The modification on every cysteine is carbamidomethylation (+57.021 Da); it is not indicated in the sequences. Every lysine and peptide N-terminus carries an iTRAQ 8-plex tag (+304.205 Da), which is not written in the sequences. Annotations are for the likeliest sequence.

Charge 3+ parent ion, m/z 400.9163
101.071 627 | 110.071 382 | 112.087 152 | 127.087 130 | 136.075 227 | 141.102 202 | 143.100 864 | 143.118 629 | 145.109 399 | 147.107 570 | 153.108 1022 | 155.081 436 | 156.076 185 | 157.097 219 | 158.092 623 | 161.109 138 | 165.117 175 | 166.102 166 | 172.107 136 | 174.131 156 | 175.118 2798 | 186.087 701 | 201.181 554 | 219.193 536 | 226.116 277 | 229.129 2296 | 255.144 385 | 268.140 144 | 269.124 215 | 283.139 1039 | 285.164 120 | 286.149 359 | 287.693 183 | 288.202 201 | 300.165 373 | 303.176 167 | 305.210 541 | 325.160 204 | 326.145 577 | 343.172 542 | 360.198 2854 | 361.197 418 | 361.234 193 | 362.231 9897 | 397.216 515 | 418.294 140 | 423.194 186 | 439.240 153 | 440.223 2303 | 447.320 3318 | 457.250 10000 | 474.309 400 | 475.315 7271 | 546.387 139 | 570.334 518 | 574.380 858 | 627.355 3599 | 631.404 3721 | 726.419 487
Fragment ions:
101.071  imm(Q)
112.087  imm(R-NH3)
127.087  int. PG-CO
155.081  int. PG
157.097  int. VG
158.092  y1-NH3
175.118  y1
186.087  int. GQ
229.129  y4^2+
283.139  int. PGQ
285.164  y2-H2O
286.149  y2-NH3
303.176  y2
305.210  tag ion
343.172  y3-NH3
360.198  y3
362.231  b1
439.240  y4-H2O
440.223  y4-NH3
447.320  a2
457.250  y4
475.315  b2
546.387  a3
570.334  y5
574.380  b3
627.355  y6
631.404  b4
726.419  y7
Suggested sequence: GIVGLPGQR 95%
Molecular formula: C46[13C]7H93N16[15N]O14; Calculated monoisotopic mass: 1199.7293 Da; Precursor error: -1.9 ppm; Backbone bonds with an ion: 8 of 8; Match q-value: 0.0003; Neutral mass: 1199.727 Da; Order not shown by the fragments: none

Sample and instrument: Digestion enzyme: trypsin. Instrument = Q Exactive.